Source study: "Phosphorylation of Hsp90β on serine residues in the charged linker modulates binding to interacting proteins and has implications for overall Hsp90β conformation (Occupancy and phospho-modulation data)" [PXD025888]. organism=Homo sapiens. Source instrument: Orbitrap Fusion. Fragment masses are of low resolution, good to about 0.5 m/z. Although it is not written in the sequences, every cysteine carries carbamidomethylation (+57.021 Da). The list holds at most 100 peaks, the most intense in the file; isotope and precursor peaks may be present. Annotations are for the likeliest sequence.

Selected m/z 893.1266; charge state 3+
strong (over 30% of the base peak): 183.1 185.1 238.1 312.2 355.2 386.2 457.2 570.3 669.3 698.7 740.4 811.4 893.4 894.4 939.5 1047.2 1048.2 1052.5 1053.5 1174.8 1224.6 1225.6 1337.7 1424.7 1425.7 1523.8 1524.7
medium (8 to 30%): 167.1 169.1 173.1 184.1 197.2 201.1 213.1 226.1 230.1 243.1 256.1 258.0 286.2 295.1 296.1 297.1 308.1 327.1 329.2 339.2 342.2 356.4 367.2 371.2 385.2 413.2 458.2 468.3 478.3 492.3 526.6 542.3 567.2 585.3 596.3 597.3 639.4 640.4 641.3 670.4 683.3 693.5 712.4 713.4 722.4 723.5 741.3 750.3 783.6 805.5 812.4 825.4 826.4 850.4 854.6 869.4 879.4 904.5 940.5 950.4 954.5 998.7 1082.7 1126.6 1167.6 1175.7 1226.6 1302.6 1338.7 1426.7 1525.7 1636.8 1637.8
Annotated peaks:
- 185.1: y1
- 355.2: y3
- 492.3: y4
- 639.4: y5
- 740.4: y6
- 811.4: y7
- 939.5: y8
- 1052.5: y9
- 1167.6: y10
- 1224.6: y11
- 1337.7: y12
- 669.3: y12^2+
- 1424.7: y13
- 1523.8: y14
- 1636.8: y15
- 854.6: y16^2+
- 570.3: y16^3+
- 998.7: y18^2+
- 1047.2: y19^2+
- 698.7: y19^3+
- 1082.7: y20^2+
- 1174.8: y22^2+
- 201.1: b2
- 585.3: b6
- 167.1: y1-18
- 183.1: b2-18
- 312.2: b3-18
- 567.2: b6-18
- 173.1: a2
- 741.3: y6 iso1
- 812.4: y7 iso1
- 940.5: y8 iso1
- 1053.5: y9 iso1
- 1225.6: y11 iso1
- 1338.7: y12 iso1
- 1425.7: y13 iso1
- 1524.7: y14 iso1
- 1637.8: y15 iso1
Sequence: VTEPSAPCQALVSIGDLQATFHGIR[Label:13C(6)15N(4)]
Confidence in the match: almost certain, 99%
Monoisotopic mass: 2676.3569 Da; Explained intensity: 54%; From protein: Serine/threonine-protein phosphatase 6 regulatory subunit 1 (PPP6R1, Q9UPN7); Location: 788-812